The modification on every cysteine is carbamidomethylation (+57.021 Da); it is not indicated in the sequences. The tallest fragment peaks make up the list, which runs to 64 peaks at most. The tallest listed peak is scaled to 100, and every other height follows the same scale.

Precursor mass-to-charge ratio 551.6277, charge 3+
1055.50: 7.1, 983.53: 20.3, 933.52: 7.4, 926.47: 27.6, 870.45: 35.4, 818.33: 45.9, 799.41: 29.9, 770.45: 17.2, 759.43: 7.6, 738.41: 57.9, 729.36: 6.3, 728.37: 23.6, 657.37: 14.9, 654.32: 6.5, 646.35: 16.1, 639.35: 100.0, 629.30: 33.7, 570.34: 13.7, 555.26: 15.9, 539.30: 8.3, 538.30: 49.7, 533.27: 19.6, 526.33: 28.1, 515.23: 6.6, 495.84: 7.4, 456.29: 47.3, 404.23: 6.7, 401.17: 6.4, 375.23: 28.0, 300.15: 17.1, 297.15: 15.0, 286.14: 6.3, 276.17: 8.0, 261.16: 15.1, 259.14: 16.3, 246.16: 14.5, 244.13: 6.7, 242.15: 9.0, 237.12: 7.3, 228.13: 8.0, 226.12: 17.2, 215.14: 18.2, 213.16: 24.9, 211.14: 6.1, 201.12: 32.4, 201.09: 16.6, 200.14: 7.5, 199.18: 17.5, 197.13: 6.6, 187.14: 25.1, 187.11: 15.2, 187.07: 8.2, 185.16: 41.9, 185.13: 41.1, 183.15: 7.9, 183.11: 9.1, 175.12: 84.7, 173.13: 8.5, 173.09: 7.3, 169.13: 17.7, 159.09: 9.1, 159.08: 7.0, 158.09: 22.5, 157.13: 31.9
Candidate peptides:
  VLAGSVAEGMVTYVTR (almost certain, 99%)
Theoretical neutral mass: 1651.8603 Da
Precursor mass error: +0.6 ppm
Explained intensity: 39%
Protein match: DUF1499 domain-containing protein (SPO2463, Q5LQM5)
Protein positions: 71-86
Stretches of unproven order: V1-L2, A3-E8, G9-M10
What each peak is:
1055.50: 7.1 ?, 983.53: 20.3 ?, 933.52: 7.4 ?, 926.47: 27.6 y_8+, 870.45: 35.4 ?, 818.33: 45.9 ?, 799.41: 29.9 ?, 770.45: 17.2 ?, 759.43: 7.6 ?, 738.41: 57.9 y_6+, 729.36: 6.3 ?, 728.37: 23.6 ?, 657.37: 14.9 ?, 654.32: 6.5 ?, 646.35: 16.1 ?, 639.35: 100.0 y_5+, 629.30: 33.7 ?, 570.34: 13.7 ?, 555.26: 15.9 ?, 539.30: 8.3 ?, 538.30: 49.7 y_4+, 533.27: 19.6 ?, 526.33: 28.1 ?, 515.23: 6.6 ?, 495.84: 7.4 ?, 456.29: 47.3 ?, 404.23: 6.7 ?, 401.17: 6.4 ?, 375.23: 28.0 y_3+, 300.15: 17.1 int(VAE), 297.15: 15.0 ?, 286.14: 6.3 ?, 276.17: 8.0 y_2+, 261.16: 15.1 ?, 259.14: 16.3 y_2-NH3+, 246.16: 14.5 ?, 244.13: 6.7 int(GSV), 242.15: 9.0 int(LAG), 237.12: 7.3 ?, 228.13: 8.0 ?, 226.12: 17.2 int(GSV-H2O), 215.14: 18.2 ?, 213.16: 24.9 b_2+, 211.14: 6.1 ?, 201.12: 32.4 ?, 201.09: 16.6 ?, 200.14: 7.5 ?, 199.18: 17.5 ?, 197.13: 6.6 ?, 187.14: 25.1 ?, 187.11: 15.2 ?, 187.07: 8.2 ?, 185.16: 41.9 a_2+, 185.13: 41.1 ?, 183.15: 7.9 ?, 183.11: 9.1 ?, 175.12: 84.7 y_1+, 173.13: 8.5 ?, 173.09: 7.3 ?, 169.13: 17.7 ?, 159.09: 9.1 ?, 159.08: 7.0 ?, 158.09: 22.5 y_1-NH3+, 157.13: 31.9 ?

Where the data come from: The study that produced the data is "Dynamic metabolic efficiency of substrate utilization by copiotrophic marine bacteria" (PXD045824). Organisms in this study: Alteromonas macleodii and Ruegeria pomeroyi DSS-3. The sample: strain: DSS-3; material: cells; medium: acetate. The sample was digested using trypsin. MS instrument: Orbitrap Fusion.